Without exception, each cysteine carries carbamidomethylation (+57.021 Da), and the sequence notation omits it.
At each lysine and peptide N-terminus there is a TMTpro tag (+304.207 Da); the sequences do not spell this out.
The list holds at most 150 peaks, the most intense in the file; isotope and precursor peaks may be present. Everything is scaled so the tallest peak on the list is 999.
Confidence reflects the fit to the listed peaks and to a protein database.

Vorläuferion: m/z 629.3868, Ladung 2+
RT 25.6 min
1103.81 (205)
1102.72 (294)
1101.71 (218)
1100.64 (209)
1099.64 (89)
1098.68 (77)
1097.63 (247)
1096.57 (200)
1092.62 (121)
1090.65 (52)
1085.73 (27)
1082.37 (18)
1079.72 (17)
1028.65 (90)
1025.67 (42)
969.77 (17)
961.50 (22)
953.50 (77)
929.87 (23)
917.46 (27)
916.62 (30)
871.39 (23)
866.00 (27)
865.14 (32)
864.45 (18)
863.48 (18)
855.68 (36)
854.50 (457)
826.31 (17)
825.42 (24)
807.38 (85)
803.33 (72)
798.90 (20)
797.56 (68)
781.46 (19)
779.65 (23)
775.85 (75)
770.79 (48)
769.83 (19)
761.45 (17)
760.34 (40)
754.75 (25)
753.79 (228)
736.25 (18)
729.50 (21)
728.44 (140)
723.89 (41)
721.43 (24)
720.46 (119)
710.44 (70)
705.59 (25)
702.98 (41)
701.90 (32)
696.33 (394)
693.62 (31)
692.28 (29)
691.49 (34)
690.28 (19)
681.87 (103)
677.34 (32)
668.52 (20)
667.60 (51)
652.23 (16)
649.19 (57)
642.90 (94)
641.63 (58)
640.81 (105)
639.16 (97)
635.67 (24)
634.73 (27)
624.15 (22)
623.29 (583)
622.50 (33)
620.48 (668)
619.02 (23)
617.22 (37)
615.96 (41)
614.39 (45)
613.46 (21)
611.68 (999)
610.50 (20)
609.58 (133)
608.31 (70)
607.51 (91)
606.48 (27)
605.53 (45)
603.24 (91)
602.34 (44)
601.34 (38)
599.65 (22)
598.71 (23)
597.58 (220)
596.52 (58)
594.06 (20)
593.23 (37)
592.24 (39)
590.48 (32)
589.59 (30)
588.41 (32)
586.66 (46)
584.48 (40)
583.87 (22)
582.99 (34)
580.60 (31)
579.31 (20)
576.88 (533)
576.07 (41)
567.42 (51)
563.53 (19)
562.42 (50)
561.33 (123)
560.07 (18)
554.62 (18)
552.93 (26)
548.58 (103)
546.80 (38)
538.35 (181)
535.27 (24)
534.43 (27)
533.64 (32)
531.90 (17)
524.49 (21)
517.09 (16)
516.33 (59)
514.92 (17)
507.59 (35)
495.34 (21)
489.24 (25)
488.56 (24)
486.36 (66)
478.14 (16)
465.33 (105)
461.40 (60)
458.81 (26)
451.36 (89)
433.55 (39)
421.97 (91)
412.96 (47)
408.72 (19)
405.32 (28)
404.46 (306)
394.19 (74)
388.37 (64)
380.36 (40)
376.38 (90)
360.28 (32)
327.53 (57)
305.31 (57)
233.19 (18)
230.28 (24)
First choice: VGSTASK
Confidence: 99%
Alternative assignments: none
Formula: C42[13C]14H98N10[15N]4O17
Precursor mass error: +0.4 ppm
Intensity explained: 21%
Backbone bonds with an ion: 6 of 6
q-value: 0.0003
Precursor neutral mass: 1256.759 Da
Order not shown by the fragments: none
Assignments:
451.36: y1
538.35: y2
609.58: y3
710.44: y4
797.56: y5
854.50: y6
404.46: b1
461.40: b2
548.58: b3
720.46: b5
807.38: b6
376.38: a1
620.48: p-H2O^2+
405.32: b1 isotope
610.50: y3 isotope
721.43: b5 isotope
855.68: y6 isotope

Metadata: Taxon: Homo sapiens. Conditions of this sample: material: cultured cells; health: pancreatic ductal adenocarcinoma (KRAS mutant); extract: total peptides (global proteome); multiplexed conditions: SCH772984 1 uM vs vehicle (DMSO), 1 h and 24 h; fraction: 8. Cleaved with trypsin. Data were collected with CID fragmentation on Orbitrap Fusion Lumos. Fragment m/z values are accurate only to about 0.5.